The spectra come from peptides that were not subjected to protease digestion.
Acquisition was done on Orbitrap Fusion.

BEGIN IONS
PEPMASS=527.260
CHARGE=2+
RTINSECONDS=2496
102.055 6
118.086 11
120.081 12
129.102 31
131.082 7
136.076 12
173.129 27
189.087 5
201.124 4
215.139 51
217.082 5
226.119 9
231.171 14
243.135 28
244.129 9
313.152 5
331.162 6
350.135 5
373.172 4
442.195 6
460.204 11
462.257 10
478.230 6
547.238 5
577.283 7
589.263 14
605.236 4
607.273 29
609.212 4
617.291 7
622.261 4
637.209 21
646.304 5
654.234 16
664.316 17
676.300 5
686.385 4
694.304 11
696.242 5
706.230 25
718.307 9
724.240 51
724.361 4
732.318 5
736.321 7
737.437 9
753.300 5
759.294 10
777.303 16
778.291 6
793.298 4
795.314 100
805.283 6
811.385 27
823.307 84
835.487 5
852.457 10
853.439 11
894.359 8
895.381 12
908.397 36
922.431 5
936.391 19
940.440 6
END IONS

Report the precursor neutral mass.
First m/z − 1.00728, then × 2: 1052.505 Da.

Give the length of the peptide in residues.
It has 9 residues.

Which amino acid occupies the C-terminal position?
Valine, V.

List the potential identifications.
IEFSDKESV
Confidence: 99%

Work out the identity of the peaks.
102.055 immonium E, 118.086 y_1, 120.081 immonium F, 215.139 a_2, 243.135 b_2, 313.152 int(SDK-18), 331.162 int(SDK), 350.135 int(FSD), 373.172 int(DKE), 460.204 b_8-17^2, 462.257 y_4, 478.230 int(FSDK), 577.283 y_5, 646.304 y_6-18, 664.316 y_6, 811.385 y_7